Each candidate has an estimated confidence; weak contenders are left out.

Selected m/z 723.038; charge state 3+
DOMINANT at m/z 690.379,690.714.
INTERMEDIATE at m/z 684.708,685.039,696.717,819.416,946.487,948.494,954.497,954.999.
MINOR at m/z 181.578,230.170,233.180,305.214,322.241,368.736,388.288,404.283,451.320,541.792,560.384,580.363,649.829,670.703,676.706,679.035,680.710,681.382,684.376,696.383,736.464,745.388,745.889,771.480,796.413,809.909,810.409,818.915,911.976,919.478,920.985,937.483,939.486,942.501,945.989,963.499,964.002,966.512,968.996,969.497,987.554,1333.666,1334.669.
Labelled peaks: 451.320 y1, 580.363 y2, 736.464 y3, 368.736 y3²⁺, 541.792 y7²⁺, 649.829 y9²⁺, 404.283 b1, 560.384 b2, 771.480 b5-H3PO4, 987.554 b7-H3PO4, 1333.666 b11-H3PO4, 745.388 b12-H3PO4²⁺, 809.909 b13-H3PO4²⁺, 690.379 parent-H3PO4³⁺, 305.214 intact tag, 745.889 b12-H3PO4²⁺ 13C, 810.409 b13-H3PO4²⁺ 13C, 1334.669 b11-H3PO4 13C
Proposed sequence: [+304.2071]-VRAAS[+79.9663]SESSGDREK[+304.2071]
Match confidence: high, 90%
Other contenders: [+304.2071]-VRAASS[+79.9663]ESSGDREK[+304.2071] (very low, 5%)
The peaks do not settle the modification site.
Organism: Mus musculus | Precursor neutral mass: 2166.092 Da | Order not shown by the fragments: A3-S5, S6-E7, S8-D11

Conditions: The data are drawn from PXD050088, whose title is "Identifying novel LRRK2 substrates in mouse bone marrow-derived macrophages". The sample material stems from Mus musculus. Experimental condition: material: bone marrow-derived macrophages. Digestion protease: trypsin. Tandem mass spectra were obtained on Orbitrap Eclipse by means of HCD fragmentation.